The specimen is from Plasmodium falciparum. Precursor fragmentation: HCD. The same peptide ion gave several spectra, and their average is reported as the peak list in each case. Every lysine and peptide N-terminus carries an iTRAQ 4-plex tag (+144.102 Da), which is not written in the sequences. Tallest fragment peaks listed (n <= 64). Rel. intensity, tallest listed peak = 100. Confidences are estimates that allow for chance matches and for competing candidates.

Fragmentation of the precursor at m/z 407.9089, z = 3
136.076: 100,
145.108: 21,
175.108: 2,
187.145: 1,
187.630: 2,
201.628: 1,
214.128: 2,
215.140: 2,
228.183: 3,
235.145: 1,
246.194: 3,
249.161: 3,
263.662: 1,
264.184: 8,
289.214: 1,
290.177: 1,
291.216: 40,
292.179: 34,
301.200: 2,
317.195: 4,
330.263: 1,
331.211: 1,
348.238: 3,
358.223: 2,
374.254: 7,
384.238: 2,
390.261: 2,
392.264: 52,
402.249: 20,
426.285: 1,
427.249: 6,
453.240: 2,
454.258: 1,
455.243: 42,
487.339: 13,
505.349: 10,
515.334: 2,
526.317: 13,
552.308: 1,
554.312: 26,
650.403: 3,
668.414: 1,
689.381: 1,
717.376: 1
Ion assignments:
y_1 +K	291.216
y_2 +T	392.264
y_3 +L	505.349
y_4 +Y	668.414
b_1 +F	292.179
b_2 +Y	455.243
b_3 +V	554.312
b_4 +Y	717.376
y_2-H2O	374.254
y_2-H2O^2	187.630
y_3-H2O	487.339
y_4-H2O	650.403
a_1	264.184
a_2	427.249
a_3	526.317
a_4	689.381
int. LT-CO	187.145
int. LT	215.140
imm. Y	136.076
intact tag	145.108
First choice: FYVYLTK, probability 0.99
Chemical formula: C56[13C]6H92N10[15N]2O13 | Calculated monoisotopic mass: 1220.7049 Da | Explained intensity: 86% | Cleavages seen: 6 of 6 | Organism: Plasmodium falciparum